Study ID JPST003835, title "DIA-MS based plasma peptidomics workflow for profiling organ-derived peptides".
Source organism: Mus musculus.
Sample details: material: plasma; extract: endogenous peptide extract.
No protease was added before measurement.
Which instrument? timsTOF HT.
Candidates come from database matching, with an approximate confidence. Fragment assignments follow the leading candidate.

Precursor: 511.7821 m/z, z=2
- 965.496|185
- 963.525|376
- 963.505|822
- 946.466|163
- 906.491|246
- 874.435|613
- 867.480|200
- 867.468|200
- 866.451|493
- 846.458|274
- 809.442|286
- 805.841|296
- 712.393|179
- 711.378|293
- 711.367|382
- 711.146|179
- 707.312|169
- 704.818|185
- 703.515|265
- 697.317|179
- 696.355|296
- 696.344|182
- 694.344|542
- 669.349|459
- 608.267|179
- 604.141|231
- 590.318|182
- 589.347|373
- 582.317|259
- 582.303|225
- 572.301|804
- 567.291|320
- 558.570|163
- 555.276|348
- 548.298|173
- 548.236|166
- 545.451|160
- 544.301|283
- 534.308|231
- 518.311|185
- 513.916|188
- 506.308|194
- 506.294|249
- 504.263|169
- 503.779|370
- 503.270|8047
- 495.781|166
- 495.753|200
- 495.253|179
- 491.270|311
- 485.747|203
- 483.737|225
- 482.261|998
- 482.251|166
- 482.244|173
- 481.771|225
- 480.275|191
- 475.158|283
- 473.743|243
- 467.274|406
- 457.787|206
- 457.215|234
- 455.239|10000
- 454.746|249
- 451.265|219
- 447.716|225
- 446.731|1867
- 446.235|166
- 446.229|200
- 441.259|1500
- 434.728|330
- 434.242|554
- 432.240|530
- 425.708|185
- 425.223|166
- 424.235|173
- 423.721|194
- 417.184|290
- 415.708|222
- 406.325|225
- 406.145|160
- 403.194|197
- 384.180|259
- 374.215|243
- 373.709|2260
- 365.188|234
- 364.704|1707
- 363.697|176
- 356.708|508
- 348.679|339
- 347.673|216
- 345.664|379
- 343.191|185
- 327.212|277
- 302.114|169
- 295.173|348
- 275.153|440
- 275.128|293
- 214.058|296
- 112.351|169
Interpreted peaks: 451.265: y(3), 582.303: y(4), 696.355: y(5), 348.679: y(5)(2+), 809.442: y(6), 866.451: y(7), 327.212: b(3), 441.259: b(4), 572.301: b(5), 364.704: b(6)(2+), 446.235: b(7)(2+), 434.242: y(3)-NH3, 425.223: y(7)-NH3(2+), 424.235: b(4)-NH3, 555.276: b(5)-NH3, 711.367: b(6)-NH3, 874.435: b(7)-NH3, 544.301: a(5), 503.270: precursor-NH3(2+)
Call: RGINMRYL - 0.99
Theoretical neutral mass: 1021.5491 Da | Cleavages seen: 7 of 7 | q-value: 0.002 | Measured neutral mass: 1021.550 Da